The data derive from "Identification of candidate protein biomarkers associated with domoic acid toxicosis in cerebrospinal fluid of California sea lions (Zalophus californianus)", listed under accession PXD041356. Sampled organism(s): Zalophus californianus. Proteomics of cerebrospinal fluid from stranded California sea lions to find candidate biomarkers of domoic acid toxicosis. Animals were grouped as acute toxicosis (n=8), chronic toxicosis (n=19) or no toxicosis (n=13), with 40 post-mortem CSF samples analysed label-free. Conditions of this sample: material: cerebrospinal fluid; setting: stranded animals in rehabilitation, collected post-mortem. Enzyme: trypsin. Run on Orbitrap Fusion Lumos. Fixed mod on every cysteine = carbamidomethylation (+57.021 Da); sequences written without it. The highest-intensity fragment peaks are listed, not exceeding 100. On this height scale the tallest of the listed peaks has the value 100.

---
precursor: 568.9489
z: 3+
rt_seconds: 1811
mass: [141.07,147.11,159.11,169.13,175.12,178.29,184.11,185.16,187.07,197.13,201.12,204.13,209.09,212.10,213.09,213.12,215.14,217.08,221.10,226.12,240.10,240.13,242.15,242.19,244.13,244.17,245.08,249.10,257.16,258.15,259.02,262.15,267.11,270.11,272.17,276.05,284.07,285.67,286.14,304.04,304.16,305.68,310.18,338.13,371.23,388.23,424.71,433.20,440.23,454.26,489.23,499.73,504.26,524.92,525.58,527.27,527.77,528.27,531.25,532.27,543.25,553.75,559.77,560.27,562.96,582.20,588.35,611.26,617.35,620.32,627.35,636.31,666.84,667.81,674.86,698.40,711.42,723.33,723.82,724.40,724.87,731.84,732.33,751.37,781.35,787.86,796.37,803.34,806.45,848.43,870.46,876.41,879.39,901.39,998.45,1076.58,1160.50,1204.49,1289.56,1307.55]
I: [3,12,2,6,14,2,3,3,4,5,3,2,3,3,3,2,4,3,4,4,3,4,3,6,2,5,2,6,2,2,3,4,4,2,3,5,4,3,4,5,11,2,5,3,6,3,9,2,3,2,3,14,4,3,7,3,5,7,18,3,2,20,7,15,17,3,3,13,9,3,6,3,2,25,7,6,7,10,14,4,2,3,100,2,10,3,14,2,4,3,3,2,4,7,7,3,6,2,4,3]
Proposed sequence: LKEIDEECRVEER
Match confidence: 99%
Modifications: only the fixed ones
Formula: C69H117N21O27S
Precursor mass error: +5.9 ppm
Matched intensity: 44%
Backbone bonds with an ion: 11 of 12
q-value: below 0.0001
Source protein: Actin filament-associated protein 1-like 2 (AFAP1L2, A0A6J2CZZ9)
Species: Zalophus californianus
Fragment assignments: y1 175.12, internal DE-CO 217.08, b2 242.19, internal DE 245.08, y2 304.16, b3 371.23, y6^2+ 424.71, y3 433.20, y7^2+ 489.23, y12^3+ 531.25, y4 532.27, y8^2+ 553.75, y9^2+ 611.26, y10^2+ 667.81, y11-H2O^2+ 723.33, y11-H2O^2+ isotope 723.82, y11^2+ 732.33, y12-NH3^2+ 787.86, y12^2+ 796.37, y9-NH3 1204.49